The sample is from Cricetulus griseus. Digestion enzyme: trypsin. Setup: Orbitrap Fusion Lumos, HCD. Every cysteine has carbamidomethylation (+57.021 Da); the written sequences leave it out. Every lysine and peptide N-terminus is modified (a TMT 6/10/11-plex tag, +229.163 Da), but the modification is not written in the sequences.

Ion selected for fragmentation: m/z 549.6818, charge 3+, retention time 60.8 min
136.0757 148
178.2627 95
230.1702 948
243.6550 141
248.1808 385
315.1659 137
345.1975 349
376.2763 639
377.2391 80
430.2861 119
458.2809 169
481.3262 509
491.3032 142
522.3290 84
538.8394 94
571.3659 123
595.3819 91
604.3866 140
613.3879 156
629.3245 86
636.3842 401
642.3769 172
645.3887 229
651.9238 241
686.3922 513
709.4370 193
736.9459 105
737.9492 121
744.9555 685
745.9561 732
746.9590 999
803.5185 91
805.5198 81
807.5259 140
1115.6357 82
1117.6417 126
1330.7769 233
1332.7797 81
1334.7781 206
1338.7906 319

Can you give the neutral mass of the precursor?
It comes to 1646.024 Da, via (m/z − 1.00728) × 3.

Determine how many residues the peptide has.
8 residues long.

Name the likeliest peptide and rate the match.
DLLDKLDK 0.99

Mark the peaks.
whole tag (230.17); b1 (345.20); y1 (376.28); a2 (430.29); b2 (458.28); y4++ (481.33); y2 (491.30); b5++ (522.33); y5++ (538.84); b3 (571.37); y6++ (595.38); y3 (604.39); b7++ (636.38); y7++ (651.92); b4 (686.39)

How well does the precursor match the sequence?
Compared with the calculated m/z (549.6814), the error amounts to +0.8 ppm.

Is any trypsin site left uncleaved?
Cleavage was missed after K5, for a total of 1.

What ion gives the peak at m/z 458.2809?
What appears at m/z 458.2809 is b2, namely the first 2 residues (DL), charge 1+.